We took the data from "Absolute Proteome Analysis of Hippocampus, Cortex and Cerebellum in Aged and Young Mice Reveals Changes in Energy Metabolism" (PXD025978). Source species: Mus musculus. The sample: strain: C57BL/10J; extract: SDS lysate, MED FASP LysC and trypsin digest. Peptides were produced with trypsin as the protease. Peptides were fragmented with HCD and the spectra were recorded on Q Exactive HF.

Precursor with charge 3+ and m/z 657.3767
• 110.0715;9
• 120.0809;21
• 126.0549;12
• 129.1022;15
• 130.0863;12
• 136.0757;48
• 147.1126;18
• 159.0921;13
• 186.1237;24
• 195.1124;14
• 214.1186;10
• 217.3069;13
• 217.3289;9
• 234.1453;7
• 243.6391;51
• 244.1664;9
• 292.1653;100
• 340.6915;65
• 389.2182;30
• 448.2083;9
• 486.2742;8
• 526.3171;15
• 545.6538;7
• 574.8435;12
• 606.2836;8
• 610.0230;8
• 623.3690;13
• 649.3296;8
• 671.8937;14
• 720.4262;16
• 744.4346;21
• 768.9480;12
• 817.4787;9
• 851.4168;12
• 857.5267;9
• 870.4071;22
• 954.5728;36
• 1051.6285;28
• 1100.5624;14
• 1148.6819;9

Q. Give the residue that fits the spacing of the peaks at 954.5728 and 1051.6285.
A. With a residue mass of 97.0528, proline (P) matches the gap of 97.0557.

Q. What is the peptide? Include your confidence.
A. AAPPPPPPPPPPLGADRVVK
Assignment confidence: almost certain
Next best: n/a

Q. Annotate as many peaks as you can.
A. 147.1126 = y1; 744.4346 = y7; 857.5267 = y8; 954.5728 = y9; 1051.6285 = y10; 526.3171 = y10^2; 1148.6819 = y11; 574.8435 = y11^2; 623.3690 = y12^2; 671.8937 = y13^2; 720.4262 = y14^2; 768.9480 = y15^2; 817.4787 = y16^2; 610.0230 = y18^3; 129.1022 = y1-18; 130.0863 = y1-17; 292.1653 = int. PPP; 389.2182 = int. PPPP; 486.2742 = int. PPPPP